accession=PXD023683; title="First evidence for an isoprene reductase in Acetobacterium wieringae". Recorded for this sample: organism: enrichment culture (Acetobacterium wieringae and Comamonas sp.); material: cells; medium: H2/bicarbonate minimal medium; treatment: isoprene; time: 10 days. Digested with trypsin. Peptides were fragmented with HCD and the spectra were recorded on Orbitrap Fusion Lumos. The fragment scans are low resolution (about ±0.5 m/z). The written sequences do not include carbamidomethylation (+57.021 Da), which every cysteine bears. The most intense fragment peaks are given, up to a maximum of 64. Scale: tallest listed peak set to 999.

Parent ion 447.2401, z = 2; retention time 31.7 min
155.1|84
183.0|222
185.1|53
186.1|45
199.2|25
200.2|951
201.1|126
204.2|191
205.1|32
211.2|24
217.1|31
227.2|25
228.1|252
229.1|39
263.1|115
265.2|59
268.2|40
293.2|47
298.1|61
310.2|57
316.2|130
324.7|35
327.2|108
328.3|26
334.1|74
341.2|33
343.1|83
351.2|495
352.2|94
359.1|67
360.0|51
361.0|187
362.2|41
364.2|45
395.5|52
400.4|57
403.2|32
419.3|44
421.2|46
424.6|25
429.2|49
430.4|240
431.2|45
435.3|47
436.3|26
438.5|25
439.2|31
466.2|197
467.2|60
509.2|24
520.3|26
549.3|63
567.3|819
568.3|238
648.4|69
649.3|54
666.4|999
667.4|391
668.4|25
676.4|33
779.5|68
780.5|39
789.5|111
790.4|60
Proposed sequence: NLVTDFGK (99%)
Modifications: none
Elemental formula: C40H64N10O13
Calculated monoisotopic mass: 892.4654 Da
Mass error: +0.2 ppm
Intensity explained: 64%
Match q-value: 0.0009
Neutral mass: 892.466 Da
Residues the ladder does not order: G7-K8
Ions assigned:
155.1|84 "none"
183.0|222 "none"
185.1|53 "none"
186.1|45 "none"
199.2|25 "none"
200.2|951 "a2"
201.1|126 "none"
204.2|191 "y2"
205.1|32 "none"
211.2|24 "b2-NH3"
217.1|31 "none"
227.2|25 "none"
228.1|252 "b2"
229.1|39 "none"
263.1|115 "none"
265.2|59 "none"
268.2|40 "none"
293.2|47 "none"
298.1|61 "none"
310.2|57 "b3-NH3"
316.2|130 "none"
324.7|35 "none"
327.2|108 "b3"
328.3|26 "none"
334.1|74 "none"
341.2|33 "none"
343.1|83 "none"
351.2|495 "y3"
352.2|94 "y3 13C"
359.1|67 "none"
360.0|51 "none"
361.0|187 "none"
362.2|41 "none"
364.2|45 "none"
395.5|52 "none"
400.4|57 "none"
403.2|32 "none"
419.3|44 "none"
421.2|46 "none"
424.6|25 "none"
429.2|49 "none"
430.4|240 "none"
431.2|45 "none"
435.3|47 "none"
436.3|26 "none"
438.5|25 "none"
439.2|31 "none"
466.2|197 "y4"
467.2|60 "y4 13C"
509.2|24 "none"
520.3|26 "none"
549.3|63 "y5-H2O"
567.3|819 "y5"
568.3|238 "y5 13C"
648.4|69 "y6-H2O"
649.3|54 "none"
666.4|999 "y6"
667.4|391 "y6 13C"
668.4|25 "none"
676.4|33 "none"
779.5|68 "y7"
780.5|39 "y7 13C"
789.5|111 "none"
790.4|60 "none"